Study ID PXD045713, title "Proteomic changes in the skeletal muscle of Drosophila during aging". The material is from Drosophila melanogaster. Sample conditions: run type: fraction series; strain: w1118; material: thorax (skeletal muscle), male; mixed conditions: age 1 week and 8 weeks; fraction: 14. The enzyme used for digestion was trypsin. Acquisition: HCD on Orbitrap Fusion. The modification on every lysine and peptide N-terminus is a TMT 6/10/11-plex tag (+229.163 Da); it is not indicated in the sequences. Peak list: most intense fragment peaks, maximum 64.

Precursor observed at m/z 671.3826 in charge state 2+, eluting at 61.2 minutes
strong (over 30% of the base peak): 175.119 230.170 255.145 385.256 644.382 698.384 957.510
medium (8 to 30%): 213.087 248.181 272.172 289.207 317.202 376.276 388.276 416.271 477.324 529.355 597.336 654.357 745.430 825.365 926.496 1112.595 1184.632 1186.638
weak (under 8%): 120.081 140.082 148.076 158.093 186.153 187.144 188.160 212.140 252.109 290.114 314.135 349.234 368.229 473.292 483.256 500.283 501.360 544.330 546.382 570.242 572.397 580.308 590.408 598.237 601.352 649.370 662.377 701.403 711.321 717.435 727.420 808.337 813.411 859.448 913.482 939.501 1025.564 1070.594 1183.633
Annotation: [(158.093, "y1-NH3"), (175.119, "y1"), (213.087, "internal-PD"), (230.170, "whole tag"), (255.145, "y2-NH3"), (272.172, "y2"), (289.207, "a1"), (314.135, "internal-DTP"), (317.202, "b1"), (368.229, "y3-NH3"), (385.256, "y3"), (388.276, "a2"), (416.271, "b2"), (483.256, "y4-NH3"), (500.283, "y4"), (501.360, "a3"), (529.355, "b3"), (580.308, "y5-NH3"), (597.336, "y5"), (644.382, "b4"), (662.377, "precursor-H2O^2"), (698.384, "y6"), (717.435, "a5"), (727.420, "b5-H2O"), (745.430, "b5"), (813.411, "y7"), (926.496, "y8"), (939.501, "b7-H2O"), (957.510, "b7"), (1025.564, "y9"), (1070.594, "b8")]
Rank 1: SVLDTPDLPR (confidence 99%)
Modifications: only the fixed ones
Monoisotopic mass: 1340.7503 Da
Precursor error: +0.3 ppm
Share of listed intensity explained: 75%
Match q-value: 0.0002
Precursor neutral mass: 1340.751 Da
Order not fixed by the main ion series: none